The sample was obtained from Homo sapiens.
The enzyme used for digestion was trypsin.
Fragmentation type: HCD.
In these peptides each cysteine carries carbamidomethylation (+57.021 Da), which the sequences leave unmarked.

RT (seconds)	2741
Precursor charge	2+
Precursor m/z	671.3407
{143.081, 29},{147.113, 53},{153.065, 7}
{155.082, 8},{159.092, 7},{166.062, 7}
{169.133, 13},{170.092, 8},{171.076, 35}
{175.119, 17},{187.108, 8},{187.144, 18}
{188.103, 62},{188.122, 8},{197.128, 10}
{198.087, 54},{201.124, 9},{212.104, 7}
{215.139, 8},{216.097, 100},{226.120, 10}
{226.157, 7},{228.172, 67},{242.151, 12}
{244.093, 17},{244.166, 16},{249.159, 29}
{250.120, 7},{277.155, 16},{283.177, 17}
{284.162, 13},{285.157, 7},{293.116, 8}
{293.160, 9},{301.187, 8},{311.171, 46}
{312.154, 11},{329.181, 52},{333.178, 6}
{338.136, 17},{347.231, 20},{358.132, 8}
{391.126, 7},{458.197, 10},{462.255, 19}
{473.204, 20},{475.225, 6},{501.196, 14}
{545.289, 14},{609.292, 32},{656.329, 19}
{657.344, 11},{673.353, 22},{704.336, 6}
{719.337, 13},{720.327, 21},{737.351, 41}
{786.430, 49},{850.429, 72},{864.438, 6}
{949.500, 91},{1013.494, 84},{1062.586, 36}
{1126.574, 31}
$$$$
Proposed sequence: NTLYLQM[Oxidation]N[Deamidated]SLK
Reliability: 99%
Lower-ranked matches: -
Mods: oxidation on M7 and deamidation on N8 | Elemental formula: C58H96N14O20S | Calculated monoisotopic mass: 1340.6646 Da | Error: +1.7 ppm | Explained intensity: 70% | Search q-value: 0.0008 | Protein's organism: Homo sapiens | Measured neutral mass: 1340.667 Da | Residues the ladder does not order: N1-T2, S9-L10
Interpreted peaks: y1 147.113, int(TL-CO) 187.144, a2 188.103, int(TL-H2O) 197.128, b2-H2O 198.087, int(SL) 201.124, int(TL) 215.139, b2 216.097, int(LQ) 242.151, int(LY-CO) 249.159, int(LY) 277.155, a3 301.187, b3-H2O 311.171, b3-NH3 312.154, b3 329.181, y3 347.231, int(QM[Oxidation]N[Deamidated]) 391.126, y4 462.255, b4-NH3 475.225, y5-CH4SO 545.289, y5 609.292, y6-CH4SO 673.353, y6-H2O 719.337, y6-NH3 720.327, y6 737.351, y7-CH4SO 786.430, y7 850.429, y8-CH4SO 949.500, y8 1013.494, y9-CH4SO 1062.586, y9 1126.574